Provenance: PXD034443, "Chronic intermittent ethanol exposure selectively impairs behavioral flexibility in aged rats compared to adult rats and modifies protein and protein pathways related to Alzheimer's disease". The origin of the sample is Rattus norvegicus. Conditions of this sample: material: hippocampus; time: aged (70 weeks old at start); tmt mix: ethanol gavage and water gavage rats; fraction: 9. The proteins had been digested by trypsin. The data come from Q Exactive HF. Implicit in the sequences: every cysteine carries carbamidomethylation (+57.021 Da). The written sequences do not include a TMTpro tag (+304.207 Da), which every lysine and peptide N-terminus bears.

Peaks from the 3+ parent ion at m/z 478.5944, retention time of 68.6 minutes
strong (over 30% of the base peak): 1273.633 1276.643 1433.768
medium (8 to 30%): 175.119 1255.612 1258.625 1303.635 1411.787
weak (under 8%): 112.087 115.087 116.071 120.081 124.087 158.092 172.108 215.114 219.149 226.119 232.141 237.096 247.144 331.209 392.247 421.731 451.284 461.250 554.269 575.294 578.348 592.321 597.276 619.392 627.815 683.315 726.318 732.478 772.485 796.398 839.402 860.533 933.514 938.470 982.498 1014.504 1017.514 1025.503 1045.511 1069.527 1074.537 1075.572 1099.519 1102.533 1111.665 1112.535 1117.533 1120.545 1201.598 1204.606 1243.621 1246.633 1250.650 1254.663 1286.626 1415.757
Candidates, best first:
1. SSVLENFVGR plus a sodium ion in place of a proton (+21.982 Da), site not determined	40%
2. another sequence or form	60%
Fragment matches: precursor 1433.768; y1 175.119; y5 592.321; y7-NH3 839.402; y9-NH3 1025.503; imm F 120.081; y2-NH3 215.114; imm R-NH3 112.087; y1-NH3 158.092; y6-NH3 726.318; b1 392.247; b3 578.348; y2 232.141; y5-NH3 575.294; y3 331.209; y4-NH3 461.250; a2 451.284